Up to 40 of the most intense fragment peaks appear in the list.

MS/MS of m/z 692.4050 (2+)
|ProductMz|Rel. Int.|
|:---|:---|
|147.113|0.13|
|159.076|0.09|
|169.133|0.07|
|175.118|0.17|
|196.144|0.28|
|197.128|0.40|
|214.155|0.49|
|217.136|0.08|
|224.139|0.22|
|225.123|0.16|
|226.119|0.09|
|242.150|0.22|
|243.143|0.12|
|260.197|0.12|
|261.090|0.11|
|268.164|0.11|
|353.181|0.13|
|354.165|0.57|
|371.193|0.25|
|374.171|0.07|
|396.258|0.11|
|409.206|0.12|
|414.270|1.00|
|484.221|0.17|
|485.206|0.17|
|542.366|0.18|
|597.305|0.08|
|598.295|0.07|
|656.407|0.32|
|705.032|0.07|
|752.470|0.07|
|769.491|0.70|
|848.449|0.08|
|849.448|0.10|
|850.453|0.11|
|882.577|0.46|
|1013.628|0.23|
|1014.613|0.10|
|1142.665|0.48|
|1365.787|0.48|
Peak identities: 147.113: y1, 260.197: y2, 414.270: y4, 542.366: y5, 656.407: y6, 769.491: y7, 882.577: y8, 1013.628: y9, 1142.665: y10, 242.150: b2, 371.193: b3, 396.258: y4-H2O, 752.470: y7-NH3, 224.139: b2-H2O, 225.123: b2-NH3, 353.181: b3-H2O, 354.165: b3-NH3, 484.221: b4-H2O, 485.206: b4-NH3, 597.305: b5-H2O, 598.295: b5-NH3, 214.155: a2, 243.143: int(NK), 261.090: int(EM), 268.164: int(PGL), 374.171: int(LEM)
Sequence: QLEMILNKPGLK
Confidence: firm
Chemical formula: C62H110N16O17S
Theoretical neutral mass: 1382.7956 Da
Bonds covered: 9 of 11
Stretches of unproven order: Q1-L2, P9-G10

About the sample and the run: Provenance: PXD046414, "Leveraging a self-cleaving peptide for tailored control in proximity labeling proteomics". The material is from Homo sapiens. The sample: material: cells; extract: streptavidin pull-down of biotinylated proteins. Digested with trypsin. The experiment used Q Exactive HF as its mass spectrometer. Note that fragments of known charge are reported as if singly charged.